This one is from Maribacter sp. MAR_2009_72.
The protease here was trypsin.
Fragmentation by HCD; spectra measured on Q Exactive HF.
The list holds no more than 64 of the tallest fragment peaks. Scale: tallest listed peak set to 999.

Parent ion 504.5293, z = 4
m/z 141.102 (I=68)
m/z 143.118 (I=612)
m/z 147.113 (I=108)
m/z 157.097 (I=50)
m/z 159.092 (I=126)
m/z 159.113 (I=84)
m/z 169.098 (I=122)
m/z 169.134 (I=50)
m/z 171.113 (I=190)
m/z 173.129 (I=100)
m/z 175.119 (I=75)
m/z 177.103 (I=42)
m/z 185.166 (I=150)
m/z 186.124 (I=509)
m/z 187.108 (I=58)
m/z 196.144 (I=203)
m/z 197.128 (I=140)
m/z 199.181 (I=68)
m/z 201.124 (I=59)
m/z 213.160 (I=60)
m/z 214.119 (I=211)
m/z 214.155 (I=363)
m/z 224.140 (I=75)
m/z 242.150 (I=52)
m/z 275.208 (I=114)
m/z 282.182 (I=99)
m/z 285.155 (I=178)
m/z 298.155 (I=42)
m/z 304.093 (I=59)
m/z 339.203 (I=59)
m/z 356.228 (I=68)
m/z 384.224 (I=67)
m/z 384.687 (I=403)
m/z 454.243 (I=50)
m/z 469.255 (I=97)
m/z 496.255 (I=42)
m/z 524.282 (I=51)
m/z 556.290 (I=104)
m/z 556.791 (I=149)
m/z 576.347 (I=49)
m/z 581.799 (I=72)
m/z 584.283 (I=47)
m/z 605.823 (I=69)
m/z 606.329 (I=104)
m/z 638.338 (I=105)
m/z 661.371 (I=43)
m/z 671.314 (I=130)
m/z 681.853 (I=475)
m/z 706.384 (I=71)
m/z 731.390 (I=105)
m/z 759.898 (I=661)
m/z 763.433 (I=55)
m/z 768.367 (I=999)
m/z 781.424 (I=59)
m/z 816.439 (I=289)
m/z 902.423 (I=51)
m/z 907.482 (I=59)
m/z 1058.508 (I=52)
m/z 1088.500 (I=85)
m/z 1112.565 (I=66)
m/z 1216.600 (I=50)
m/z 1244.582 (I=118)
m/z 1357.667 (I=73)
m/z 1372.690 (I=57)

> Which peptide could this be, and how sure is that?
GLNVIGVSLDRTEEAWKK (confidence 0.99)

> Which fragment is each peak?
a2 at 143.118, y1 at 147.113, imm W at 159.092, b2 at 171.113, y2 at 275.208, b3 at 285.155, a4 at 356.228, b4 at 384.224, y8^2 at 524.282, y9^2 at 581.799, y10^2 at 638.338, y5 at 661.371, y11^2 at 681.853, y12^2 at 731.390, y13^2 at 759.898, y14^2 at 816.439
Probable second peptide in the scan: QIPSDFFR (2+, m/z 505.26): y1 at 175.119, b2 at 242.150, b3 at 339.203, y3 at 469.255, y4 at 584.283, y5 at 671.314, y6 at 768.367